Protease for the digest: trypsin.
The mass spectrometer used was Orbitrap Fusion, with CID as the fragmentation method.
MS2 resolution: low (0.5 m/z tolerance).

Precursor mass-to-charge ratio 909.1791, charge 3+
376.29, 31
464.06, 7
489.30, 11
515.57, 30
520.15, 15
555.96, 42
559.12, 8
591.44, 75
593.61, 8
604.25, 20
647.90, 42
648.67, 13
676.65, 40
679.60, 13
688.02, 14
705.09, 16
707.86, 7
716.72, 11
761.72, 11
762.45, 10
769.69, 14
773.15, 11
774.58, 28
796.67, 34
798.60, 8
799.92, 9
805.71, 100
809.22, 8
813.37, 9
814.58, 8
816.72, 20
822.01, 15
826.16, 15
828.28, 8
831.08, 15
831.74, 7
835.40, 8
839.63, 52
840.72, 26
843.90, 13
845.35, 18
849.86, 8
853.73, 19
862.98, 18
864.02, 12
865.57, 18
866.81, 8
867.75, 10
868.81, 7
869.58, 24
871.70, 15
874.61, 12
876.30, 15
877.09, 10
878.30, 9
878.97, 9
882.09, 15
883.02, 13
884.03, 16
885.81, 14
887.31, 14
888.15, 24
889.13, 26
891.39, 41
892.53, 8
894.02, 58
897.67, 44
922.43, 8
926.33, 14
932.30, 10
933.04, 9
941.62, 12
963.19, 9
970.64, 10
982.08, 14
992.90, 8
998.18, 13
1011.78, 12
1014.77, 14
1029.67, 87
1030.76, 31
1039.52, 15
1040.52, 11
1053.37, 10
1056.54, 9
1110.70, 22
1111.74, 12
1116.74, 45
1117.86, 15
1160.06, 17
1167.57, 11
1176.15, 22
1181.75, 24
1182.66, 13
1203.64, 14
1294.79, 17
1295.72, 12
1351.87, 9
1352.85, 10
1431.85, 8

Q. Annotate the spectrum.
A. y1 = 376.29; b6^2+ = 464.06; y2 = 489.30; b8^2+ = 555.96; b9^2+ = 591.44; b10^2+ = 647.90; b11^2+ = 676.65; y11^2+ = 688.02; b12^2+ = 705.09; y12^2+ = 716.72; y13^2+ = 773.15; y4 = 774.58; b14-H2O^2+ = 796.67; b14^2+ = 805.71; b16^2+ = 897.67; y7 = 1029.67; y7 isotope = 1030.76; b8 = 1110.70; b8 isotope = 1111.74; y8 = 1116.74; b9 = 1181.75; b9 isotope = 1182.66; y9 = 1203.64; b10 = 1294.79; b10 isotope = 1295.72; b11 = 1351.87; y12 = 1431.85

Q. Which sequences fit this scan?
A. [TMT6plex]-YVASYLLAALGGNSSPSAK[Acetyl]DIK[TMT6plex] - 0.99